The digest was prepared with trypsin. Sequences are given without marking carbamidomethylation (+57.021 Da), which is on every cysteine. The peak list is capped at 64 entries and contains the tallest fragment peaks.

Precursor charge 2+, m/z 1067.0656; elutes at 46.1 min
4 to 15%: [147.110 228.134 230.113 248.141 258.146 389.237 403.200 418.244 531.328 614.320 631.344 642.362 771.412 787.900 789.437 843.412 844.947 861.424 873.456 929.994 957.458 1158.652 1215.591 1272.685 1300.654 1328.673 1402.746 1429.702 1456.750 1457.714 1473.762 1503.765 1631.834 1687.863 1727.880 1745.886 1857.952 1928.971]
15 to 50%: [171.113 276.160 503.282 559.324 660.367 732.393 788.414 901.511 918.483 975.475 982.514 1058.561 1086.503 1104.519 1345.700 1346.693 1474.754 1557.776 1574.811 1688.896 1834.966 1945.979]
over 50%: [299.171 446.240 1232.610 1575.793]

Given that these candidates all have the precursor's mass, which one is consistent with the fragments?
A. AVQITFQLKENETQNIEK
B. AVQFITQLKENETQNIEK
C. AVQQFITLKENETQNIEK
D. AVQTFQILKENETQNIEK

Answer B: AVQFITQLKENETQNIEK. Matched b and y ion counts: 21 for A, 26 for B, 19 for C and 19 for D.

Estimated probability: 99%
Annotated peaks: 147.11 = y1, 171.11 = b2, 228.13 = int(VQ), 230.11 = int(TQ), 258.15 = y2-H2O, 276.16 = y2, 299.17 = b3, 389.24 = y3, 418.24 = a4, 446.24 = b4, 503.28 = y4, 531.33 = a5, 559.32 = b5, 614.32 = y5-NH3, 631.34 = y5, 642.36 = b6-H2O, 660.37 = b6, 732.39 = y6, 771.41 = b7-NH3, 787.90 = y13++, 788.41 = b7, 843.41 = y7-H2O, 861.42 = y7, 901.51 = b8, 957.46 = y8-H2O, 975.48 = y8, 1058.56 = prec-NH3++, 1086.50 = y9-H2O, 1104.52 = y9, 1158.65 = b10, 1215.59 = y10-NH3, 1232.61 = y10, 1272.69 = b11, 1328.67 = y11-NH3, 1345.70 = y11, 1346.69 = y11 13C, 1456.75 = y12-NH3, 1473.76 = y12, 1557.78 = y13-NH3, 1574.81 = y13, 1687.86 = y14, 1727.88 = b15-NH3, 1834.97 = y15, 1857.95 = b16, 1945.98 = y16-NH3